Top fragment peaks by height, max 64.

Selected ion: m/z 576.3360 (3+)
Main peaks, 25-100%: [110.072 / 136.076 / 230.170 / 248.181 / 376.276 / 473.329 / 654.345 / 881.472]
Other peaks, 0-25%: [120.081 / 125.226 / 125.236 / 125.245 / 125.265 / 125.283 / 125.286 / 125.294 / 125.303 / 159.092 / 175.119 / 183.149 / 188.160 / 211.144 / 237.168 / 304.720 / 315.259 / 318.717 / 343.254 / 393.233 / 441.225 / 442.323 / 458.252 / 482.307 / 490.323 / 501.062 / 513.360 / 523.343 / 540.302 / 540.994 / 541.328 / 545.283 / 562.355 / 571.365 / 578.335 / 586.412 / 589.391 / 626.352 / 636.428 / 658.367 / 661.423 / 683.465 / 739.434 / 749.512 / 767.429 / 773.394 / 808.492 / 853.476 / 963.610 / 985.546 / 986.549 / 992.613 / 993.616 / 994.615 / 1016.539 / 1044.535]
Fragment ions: y1 +K[+229.1629] = 376.28, y2 +P = 473.33, y2 2+ = 237.17, y3 +L = 586.41, y4 +P = 683.47, b1 +[+229.1629]-Y = 393.23, b2 +F = 540.30, b3 +N = 654.35, b4 +I = 767.43, b5 +N = 881.47, b6 +Y = 1044.54, a3 = 626.35, a4 = 739.43, a5 = 853.48, a6 = 1016.54, PL-CO internal = 183.15, PL internal = 211.14, imm(F) = 120.08, imm(Y) = 136.08, tag ion = 230.17
Rank 1: [+229.1629]-YFNINYPLPK[+229.1629], 99%
Modified residues: a TMT 6/10/11-plex tag on the N-terminus and a TMT 6/10/11-plex tag on K10 | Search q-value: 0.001 | Observed mass: 1725.986 Da | Residues whose order the peaks leave open: none

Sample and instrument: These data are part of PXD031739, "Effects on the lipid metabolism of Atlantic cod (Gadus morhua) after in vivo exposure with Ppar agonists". The analysed material came from Gadus morhua. Recorded for this sample: material: liver. The digest was prepared with trypsin. Data were collected with HCD fragmentation on Q Exactive.